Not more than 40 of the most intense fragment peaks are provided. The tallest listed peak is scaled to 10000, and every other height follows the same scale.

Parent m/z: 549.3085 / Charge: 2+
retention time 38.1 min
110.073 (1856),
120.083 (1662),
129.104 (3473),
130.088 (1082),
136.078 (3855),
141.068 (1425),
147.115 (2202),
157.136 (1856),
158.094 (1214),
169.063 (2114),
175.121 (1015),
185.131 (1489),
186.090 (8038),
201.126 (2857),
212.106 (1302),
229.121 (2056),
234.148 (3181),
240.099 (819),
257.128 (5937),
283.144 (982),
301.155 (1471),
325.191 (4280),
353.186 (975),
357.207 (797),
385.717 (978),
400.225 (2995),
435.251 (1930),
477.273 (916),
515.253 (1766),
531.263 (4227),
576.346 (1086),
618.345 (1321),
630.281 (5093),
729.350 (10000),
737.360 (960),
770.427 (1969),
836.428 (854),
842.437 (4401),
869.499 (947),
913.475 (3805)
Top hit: N[+0.9840]LVGHVTGATK
Assignment confidence: near certain
Modifications: deamidation on N1
Calculated monoisotopic mass: 1096.5877 Da
Mass error: +13.4 ppm
Taxon: Carnobacterium maltaromaticum
Peak assignments: 147.115 -> y1+ | 477.273 -> y5+ | 576.346 -> y6+ | 357.207 -> y7++ | 770.427 -> y8+ | 385.717 -> y8++ | 869.499 -> y9+ | 435.251 -> y9++ | 229.121 -> b2+ | 129.104 -> y1-H2O+ | 130.088 -> y1-NH3+ | 353.186 -> b7-NH3++ | 201.126 -> a2+ | 110.073 -> H immonium

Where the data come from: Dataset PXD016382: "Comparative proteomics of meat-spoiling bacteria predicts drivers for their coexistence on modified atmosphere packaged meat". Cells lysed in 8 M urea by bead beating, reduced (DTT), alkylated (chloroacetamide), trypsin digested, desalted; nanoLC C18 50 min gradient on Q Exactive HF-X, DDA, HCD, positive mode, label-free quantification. Sample conditions: material: bacterial cells; medium: meat simulation medium; time: exponential growth phase. Protein digestion was performed with trypsin. Mass spectrometer: Q Exactive HF-X. Fragmentation method: HCD.